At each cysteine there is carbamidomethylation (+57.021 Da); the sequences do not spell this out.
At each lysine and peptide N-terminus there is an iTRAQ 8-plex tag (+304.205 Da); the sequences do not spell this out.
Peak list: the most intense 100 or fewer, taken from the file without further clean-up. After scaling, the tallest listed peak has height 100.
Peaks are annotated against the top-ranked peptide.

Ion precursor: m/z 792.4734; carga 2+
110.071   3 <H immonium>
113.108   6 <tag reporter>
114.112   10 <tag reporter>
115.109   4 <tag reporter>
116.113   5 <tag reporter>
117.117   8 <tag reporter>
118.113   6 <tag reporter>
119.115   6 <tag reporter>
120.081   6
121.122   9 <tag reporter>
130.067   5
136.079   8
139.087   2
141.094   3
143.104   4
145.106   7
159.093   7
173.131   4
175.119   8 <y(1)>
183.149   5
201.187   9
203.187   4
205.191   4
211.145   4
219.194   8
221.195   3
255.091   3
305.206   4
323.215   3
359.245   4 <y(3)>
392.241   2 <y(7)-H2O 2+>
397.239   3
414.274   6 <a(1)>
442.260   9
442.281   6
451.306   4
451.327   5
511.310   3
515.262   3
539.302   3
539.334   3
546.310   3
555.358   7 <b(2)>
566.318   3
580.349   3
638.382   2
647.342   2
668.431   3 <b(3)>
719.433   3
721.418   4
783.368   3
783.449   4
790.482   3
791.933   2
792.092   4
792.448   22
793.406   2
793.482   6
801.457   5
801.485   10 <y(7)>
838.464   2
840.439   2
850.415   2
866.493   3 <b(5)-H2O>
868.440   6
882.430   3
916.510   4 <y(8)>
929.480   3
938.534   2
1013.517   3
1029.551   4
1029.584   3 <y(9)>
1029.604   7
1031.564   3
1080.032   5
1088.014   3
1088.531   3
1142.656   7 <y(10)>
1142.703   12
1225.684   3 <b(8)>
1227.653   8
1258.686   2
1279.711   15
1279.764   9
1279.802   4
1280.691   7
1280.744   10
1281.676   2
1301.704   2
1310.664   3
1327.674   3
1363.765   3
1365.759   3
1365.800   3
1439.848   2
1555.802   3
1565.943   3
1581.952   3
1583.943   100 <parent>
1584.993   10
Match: HILDTIVEALR (fairly high, 90%)
Modifications: only the fixed ones
Residues whose order the peaks leave open: T5-E8, A9-L10

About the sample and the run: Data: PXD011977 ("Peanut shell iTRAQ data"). Organism of origin: Arachis hypogaea. Protease used: trypsin. Instrument used: TripleTOF 5600.